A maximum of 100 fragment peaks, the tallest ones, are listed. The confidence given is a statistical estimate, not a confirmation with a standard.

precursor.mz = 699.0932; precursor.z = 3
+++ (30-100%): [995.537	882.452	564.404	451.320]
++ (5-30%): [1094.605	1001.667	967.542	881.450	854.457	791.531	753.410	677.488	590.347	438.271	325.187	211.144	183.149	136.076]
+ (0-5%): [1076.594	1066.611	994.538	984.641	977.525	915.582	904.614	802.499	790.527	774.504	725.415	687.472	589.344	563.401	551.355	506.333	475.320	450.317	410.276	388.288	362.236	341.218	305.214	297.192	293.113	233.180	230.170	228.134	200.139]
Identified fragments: 451.320 y1 +K[TMTpro], 564.404 y2 +I, 677.488 y3 +L, 791.531 y4 +N, 904.614 y5 +I, 1001.667 y6 +P, 362.236 b1 +[TMTpro]-G, 475.320 b2 +I, 590.347 b3 +D, 753.410 b4 +Y, 882.452 b5 +E, 995.537 b6 +I, 1094.605 b7 +V, 774.504 y4-17, 984.641 y6-17, 977.525 b6-18, 1076.594 b7-18, 725.415 a4, 854.457 a5, 967.542 a6, 1066.611 a7, 183.149 internal PI-28, 200.139 internal IN-28, 211.144 internal PI, 228.134 internal IN, 293.113 internal YE, 325.187 internal PIN, 341.218 internal INL, 438.271 internal PINL, 551.355 internal PINLI, 136.076 imm(Y), 305.214 intact tag
Shortlist:
* [TMTpro]-GIDYEIVPINLIK[TMTpro] - almost certain, 99%
Modifications: a TMTpro tag on the N-terminus and a TMTpro tag on K13; Error: -0.4 ppm; Matched intensity: 94%; Bond coverage: 12 of 12; Organism: Rattus norvegicus; Measured neutral mass: 2094.258 Da; Order taken from the database: none

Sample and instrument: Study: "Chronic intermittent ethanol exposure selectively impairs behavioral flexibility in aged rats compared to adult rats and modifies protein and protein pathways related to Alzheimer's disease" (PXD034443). Sample from Rattus norvegicus. Sample conditions: material: hippocampus; time: aged (70 weeks old at start); tmt mix: ethanol gavage and water gavage rats; fraction: 10. Cleaved with trypsin. Measurements were performed with Q Exactive HF as the instrument.